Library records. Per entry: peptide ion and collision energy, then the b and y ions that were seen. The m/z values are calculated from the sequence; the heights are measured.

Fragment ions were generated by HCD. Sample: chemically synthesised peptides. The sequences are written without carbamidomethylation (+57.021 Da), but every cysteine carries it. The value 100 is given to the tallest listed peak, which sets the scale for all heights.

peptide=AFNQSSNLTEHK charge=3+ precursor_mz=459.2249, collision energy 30
147.113 41 (y1)
207.111 4 (y3^2)
219.113 41 (b2)
257.635 4 (y4^2)
284.172 52 (y2)
314.177 7 (y5^2)
333.156 8 (b3)
371.198 6 (y6^2)
413.214 14 (y3)
414.714 12 (y7^2)
458.230 22 (y8^2)
514.262 89 (y4)
522.259 17 (y9^2)
548.246 6 (b5)
579.281 41 (y10^2)
627.346 29 (y5)
652.815 8 (y11^2)
741.389 30 (y6)
828.421 48 (y7)
915.453 100 (y8)
1043.512 7 (y9)

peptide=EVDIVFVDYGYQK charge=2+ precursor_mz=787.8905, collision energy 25
147.113 2 (y1)
229.118 13 (b2)
275.171 3 (y2)
344.145 31 (b3)
438.235 4 (y3)
457.229 31 (b4)
495.256 8 (y4)
556.298 14 (b5)
658.320 14 (y5)
703.366 7 (b6)
773.346 27 (y6)
802.435 2 (b7)
872.415 31 (y7)
1019.483 100 (y8)
1118.552 62 (y9)
1231.636 8 (y10)
1346.663 20 (y11)

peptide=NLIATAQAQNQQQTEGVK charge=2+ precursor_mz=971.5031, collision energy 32
147.113 16 (y1)
228.134 100 (b2)
303.203 26 (y3)
341.218 91 (b3)
412.255 21 (b4)
432.245 14 (y4)
513.303 9 (b5)
533.293 30 (y5)
584.340 5 (b6)
661.352 19 (y6)
712.399 2 (b7)
715.355 5 (y13^2)
783.436 9 (b8)
789.410 23 (y7)
917.469 19 (y8)
1031.512 35 (y9)
1159.570 33 (y10)
1230.607 60 (y11)
1358.666 33 (y12)
1429.703 35 (y13)
1530.751 33 (y14)
1601.788 37 (y15)

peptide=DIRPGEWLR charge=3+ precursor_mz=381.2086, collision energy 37
175.119 100 (y1)
193.113 2 (b3^2)
288.203 59 (y2)
379.203 3 (y6^2)
385.219 22 (b3)
457.254 31 (y7^2)
474.282 46 (y3)
513.796 5 (y8^2)
539.294 12 (b5)
603.325 6 (y4)
660.346 19 (y5)
668.336 7 (b6)
757.399 24 (y6)

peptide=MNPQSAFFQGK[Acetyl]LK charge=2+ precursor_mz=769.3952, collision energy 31
147.113 7 (y1)
246.091 22 (b2)
260.197 8 (y2)
343.143 3 (b3)
430.302 6 (y3)
487.324 25 (y4)
615.382 14 (y5)
646.854 95 (y11^2)
703.875 2 (y12^2)
762.451 32 (y6)
909.519 44 (y7)
980.556 33 (y8)
1067.588 100 (y9)
1195.647 15 (y10)
1292.700 34 (y11)

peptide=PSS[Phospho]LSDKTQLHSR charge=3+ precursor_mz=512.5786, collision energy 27
175.119 10 (y1)
185.092 37 (b2)
262.151 28 (y2)
320.680 5 (y5^2)
352.090 21 (b3)
371.204 31 (y6^2)
399.210 69 (y3)
435.251 44 (y7^2)
492.765 18 (y8^2)
512.294 65 (y4)
536.281 100 (y9^2)
569.263 12 (b10^2)
592.823 61 (y10^2)
637.792 8 (b11^2)
640.353 44 (y5)
667.233 21 (b6)
676.322 53 (y11^2)
719.838 41 (y12^2)
741.400 45 (y6)
795.328 13 (b7)

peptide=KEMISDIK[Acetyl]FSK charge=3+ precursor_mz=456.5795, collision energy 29
147.113 23 (y1)
234.145 35 (y2)
258.145 14 (b2)
276.163 8 (y4^2)
332.705 14 (y5^2)
381.213 53 (y3)
389.185 30 (b3)
502.269 27 (b4)
551.319 100 (y4)
589.301 6 (b5)
664.403 20 (y5)
704.328 66 (b6)
779.430 16 (y6)
817.412 12 (b7)
866.462 10 (y7)
987.518 3 (b8)

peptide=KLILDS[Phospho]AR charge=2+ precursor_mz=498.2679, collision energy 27
175.119 23 (y1)
242.186 36 (b2)
246.156 46 (y2)
355.270 32 (b3)
413.154 11 (y3)
468.354 11 (b4)
528.181 11 (y4)
583.381 7 (b5)
641.265 48 (y5)
754.349 100 (y6)
867.434 52 (y7)

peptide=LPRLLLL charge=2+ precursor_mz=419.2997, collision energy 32
132.102 30 (y1)
240.668 4 (b4^2)
245.186 10 (y2)
297.210 3 (b5^2)
362.758 1 (y6^2)
367.245 9 (b3)
480.329 36 (b4)
593.413 100 (b5)
627.455 6 (y5)
706.497 38 (b6)
724.508 45 (y6)

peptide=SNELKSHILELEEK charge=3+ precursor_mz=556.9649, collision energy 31
147.113 42 (y1)
276.155 58 (y2)
330.172 17 (b6^2)
398.701 8 (b7^2)
405.198 15 (y3)
437.250 7 (y7^2)
455.243 6 (b8^2)
505.779 13 (y8^2)
518.282 35 (y4)
549.295 55 (y9^2)
572.304 8 (b5)
576.306 6 (b10^2)
613.343 7 (y10^2)
632.848 5 (b11^2)
647.325 50 (y5)
669.885 20 (y11^2)
697.370 6 (b12^2)
760.409 100 (y6)
791.428 29 (y13^2)
796.395 22 (b7)
873.493 58 (y7)
909.479 5 (b8)
1010.552 19 (y8)
1097.584 40 (y9)

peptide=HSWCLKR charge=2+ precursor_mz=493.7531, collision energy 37
175.119 64 (y1)
225.098 39 (b2)
303.214 4 (y2)
416.298 4 (y3)
576.329 15 (y4)
762.408 45 (y5)
849.440 100 (y6)

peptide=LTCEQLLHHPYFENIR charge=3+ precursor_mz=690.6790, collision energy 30
175.119 7 (y1)
215.139 29 (b2)
288.203 6 (y2)
402.246 3 (y3)
469.740 27 (y7^2)
531.289 2 (y4)
538.270 13 (y8^2)
566.782 2 (b9^2)
606.799 19 (y9^2)
632.271 6 (b5)
663.341 18 (y10^2)
678.357 13 (y5)
719.883 17 (y11^2)
745.355 3 (b6)
783.912 19 (y12^2)
841.420 13 (y6)
848.434 42 (y13^2)
858.439 2 (b7)
928.449 100 (y14^2)
938.473 73 (y7)
948.459 2 (b15^2)
978.973 33 (y15^2)
995.498 3 (b8)
1075.532 23 (y8)
1132.557 2 (b9)
1212.591 9 (y9)